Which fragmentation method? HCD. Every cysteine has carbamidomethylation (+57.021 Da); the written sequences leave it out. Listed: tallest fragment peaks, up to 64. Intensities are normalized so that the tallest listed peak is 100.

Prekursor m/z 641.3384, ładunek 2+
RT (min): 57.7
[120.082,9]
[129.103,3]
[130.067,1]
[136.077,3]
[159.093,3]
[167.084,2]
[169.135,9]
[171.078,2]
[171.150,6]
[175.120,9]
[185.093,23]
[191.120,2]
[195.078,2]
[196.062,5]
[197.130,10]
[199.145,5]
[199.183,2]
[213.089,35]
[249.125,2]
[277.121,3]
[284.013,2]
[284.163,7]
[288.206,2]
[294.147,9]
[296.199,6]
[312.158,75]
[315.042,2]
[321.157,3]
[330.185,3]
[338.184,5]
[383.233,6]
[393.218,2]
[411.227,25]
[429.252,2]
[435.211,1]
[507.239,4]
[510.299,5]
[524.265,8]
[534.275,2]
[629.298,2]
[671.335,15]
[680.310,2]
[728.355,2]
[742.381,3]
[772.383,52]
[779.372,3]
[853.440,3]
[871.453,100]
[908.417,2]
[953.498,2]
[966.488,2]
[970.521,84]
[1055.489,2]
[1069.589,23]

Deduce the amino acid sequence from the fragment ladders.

Neutral precursor mass: 1280.662 Da, from m/z 641.3384 at charge 2+.

The y series goes from the C-terminus, and its starting value is water plus a proton (19.018):
y1 175.120: +156.102 = R
y2 338.184: +163.064 = Y
y3 524.265: +186.081 = W
y4 671.335: +147.070 = F
y5 772.383: +101.048 = T
y6 871.453: +99.070 = V
y7 970.521: +99.068 = V
y8 1069.589: +99.068 = V
What remains between the final y ion and the whole peptide (MH+)? 212.08 = a gap, perhaps D + P

Series: b; read from: N-terminus; start: a proton (1.007):
b2 213.089: +212.082 = a gap, perhaps D + P
b3 312.158: +99.069 = V
b4 411.227: +99.069 = V
b5 510.299: +99.072 = V

From these steps alone: [212.082]VVVTFWYR.

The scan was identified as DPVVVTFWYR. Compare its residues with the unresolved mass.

212.082: DP, 212.080 by calculation
The peptide's calculated mass is 1280.655 Da.

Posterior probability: 99%
Annotated peaks: 120.082: imm(F); 136.077: imm(Y); 159.093: imm(W); 169.135: int(PV-CO); 171.150: int(VV-CO); 175.120: y(1); 185.093: a(2); 195.078: b(2)-H2O; 197.130: int(PV); 199.145: int(VV); 213.089: b(2); 249.125: int(TF); 284.163: a(3); 294.147: b(3)-H2O; 296.199: int(PVV); 312.158: b(3); 321.157: y(2)-NH3; 338.184: y(2); 383.233: a(4); 393.218: b(4)-H2O; 411.227: b(4); 507.239: y(3)-NH3; 510.299: b(5); 524.265: y(3); 534.275: int(VTFW); 671.335: y(4); 772.383: y(5); 853.440: y(6)-H2O; 871.453: y(6); 953.498: y(7)-NH3; 970.521: y(7); 1069.589: y(8)